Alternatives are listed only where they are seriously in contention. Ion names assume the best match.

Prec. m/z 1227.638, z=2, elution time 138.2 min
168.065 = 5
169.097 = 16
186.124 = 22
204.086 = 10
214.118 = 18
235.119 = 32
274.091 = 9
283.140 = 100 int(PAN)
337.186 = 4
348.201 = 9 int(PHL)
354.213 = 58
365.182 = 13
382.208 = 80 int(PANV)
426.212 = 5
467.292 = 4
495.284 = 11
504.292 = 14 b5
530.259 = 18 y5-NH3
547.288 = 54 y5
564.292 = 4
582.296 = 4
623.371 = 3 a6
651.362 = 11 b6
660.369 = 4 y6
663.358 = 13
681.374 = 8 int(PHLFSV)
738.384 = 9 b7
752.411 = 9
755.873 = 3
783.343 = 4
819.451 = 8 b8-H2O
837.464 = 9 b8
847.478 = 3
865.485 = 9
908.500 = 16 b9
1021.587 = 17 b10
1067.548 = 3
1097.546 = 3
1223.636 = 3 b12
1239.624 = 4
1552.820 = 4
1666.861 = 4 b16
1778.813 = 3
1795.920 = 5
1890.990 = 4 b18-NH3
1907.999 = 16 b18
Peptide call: GVPHLFSVALSDNTLDQLPANVF [0.90]
Chemical formula: C112H172N28O34; Calculated mass: 2453.2591 Da; Protein match: Leucine-rich alpha-2-glycoprotein isoform X1 (LOC106571173, A0A1S3M888); Species: Salmo salar; Observed mass: 2453.261 Da; Termini: one end was not made by the enzyme; Order not fixed by the main ion series: G1-L5, S11-D12, N13-D16, P19-F23

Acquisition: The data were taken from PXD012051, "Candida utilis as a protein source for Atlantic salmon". Sample: Salmo salar. Sample conditions: material: blood plasma. Digestion of the proteins employed trypsin. The instrument used was Q Exactive.